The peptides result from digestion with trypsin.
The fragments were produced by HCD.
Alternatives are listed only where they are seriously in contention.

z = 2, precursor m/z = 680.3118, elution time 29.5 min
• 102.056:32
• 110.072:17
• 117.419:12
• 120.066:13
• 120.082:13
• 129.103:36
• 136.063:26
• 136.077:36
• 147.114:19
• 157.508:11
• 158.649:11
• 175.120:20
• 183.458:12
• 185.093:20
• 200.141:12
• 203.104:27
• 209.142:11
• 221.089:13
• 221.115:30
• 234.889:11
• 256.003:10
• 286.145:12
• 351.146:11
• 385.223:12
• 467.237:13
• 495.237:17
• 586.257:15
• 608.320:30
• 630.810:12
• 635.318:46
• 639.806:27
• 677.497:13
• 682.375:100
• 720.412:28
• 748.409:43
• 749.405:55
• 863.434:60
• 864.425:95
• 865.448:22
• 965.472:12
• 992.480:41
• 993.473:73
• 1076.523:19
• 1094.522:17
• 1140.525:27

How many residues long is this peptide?
Length: 11 residues.

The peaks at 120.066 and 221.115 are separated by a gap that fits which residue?
The difference is 101.049, which corresponds to threonine (T), residue mass 101.048.

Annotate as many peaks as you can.
102.056 (y1-H2O) | 120.066 (y1) | 136.077 (imm(Y)) | 203.104 (y2-H2O) | 221.115 (y2) | 385.223 (b3) | 635.318 (b5) | 720.412 (a6) | 748.409 (b6) | 863.434 (b7) | 992.480 (b8)

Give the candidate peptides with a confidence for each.
RIDSYIDEM(ox)TT
Confidence in the match: 99%

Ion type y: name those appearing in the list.
y1 and y2.